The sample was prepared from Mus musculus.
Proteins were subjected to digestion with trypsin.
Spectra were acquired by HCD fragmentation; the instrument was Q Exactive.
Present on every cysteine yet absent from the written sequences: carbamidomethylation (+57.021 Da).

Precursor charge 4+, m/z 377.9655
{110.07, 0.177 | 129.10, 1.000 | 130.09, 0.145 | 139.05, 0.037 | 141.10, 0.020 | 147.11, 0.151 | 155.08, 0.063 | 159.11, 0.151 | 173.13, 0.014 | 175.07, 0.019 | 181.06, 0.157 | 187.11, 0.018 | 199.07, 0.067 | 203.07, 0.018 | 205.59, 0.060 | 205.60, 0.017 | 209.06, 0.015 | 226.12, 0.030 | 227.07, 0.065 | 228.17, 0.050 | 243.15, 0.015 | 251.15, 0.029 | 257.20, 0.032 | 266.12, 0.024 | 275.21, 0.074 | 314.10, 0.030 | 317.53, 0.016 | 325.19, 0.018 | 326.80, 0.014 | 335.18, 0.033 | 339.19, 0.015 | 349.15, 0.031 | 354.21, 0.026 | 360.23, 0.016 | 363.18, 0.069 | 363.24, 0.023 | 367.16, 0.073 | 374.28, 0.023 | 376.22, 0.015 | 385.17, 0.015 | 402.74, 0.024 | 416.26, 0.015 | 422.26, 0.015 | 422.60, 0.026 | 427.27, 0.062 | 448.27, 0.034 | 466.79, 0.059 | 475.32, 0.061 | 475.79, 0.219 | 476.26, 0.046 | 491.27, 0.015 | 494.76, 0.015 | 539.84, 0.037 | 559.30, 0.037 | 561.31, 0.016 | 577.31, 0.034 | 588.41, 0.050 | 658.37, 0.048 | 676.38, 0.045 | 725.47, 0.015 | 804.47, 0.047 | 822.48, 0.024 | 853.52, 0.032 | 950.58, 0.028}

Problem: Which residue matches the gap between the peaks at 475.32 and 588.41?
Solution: Observed 113.09, residue mass 113.08, matched to leucine or isoleucine (L/I).

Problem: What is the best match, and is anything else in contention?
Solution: EDSVKPGAHLTVKK
Confidence: very strong, 99%
Could also be: n/a

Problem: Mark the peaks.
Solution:
147.11	y1 +K
275.21	y2 +K
374.28	y3 +V
475.32	y4 +T
159.11	y4+++
588.41	y5 +L
725.47	y6 +H
363.24	y6++
853.52	y8 +GA
427.27	y8++
950.58	y9 +P
475.79	y9++
317.53	y9+++
539.84	y10++ +K
360.23	y10+++
422.26	y12+++ +SV
129.10	y1-H2O
130.09	y1-NH3
257.20	y2-H2O
466.79	y9-H2O++
227.07	b2-H2O
314.10	b3-H2O
226.12	int(PGA)
266.12	int(GAH)
354.21	int(KPGA)
363.18	int(PGAH)
476.26	int(PGAHL)
577.31	int(PGAHLT)
110.07	Imm-H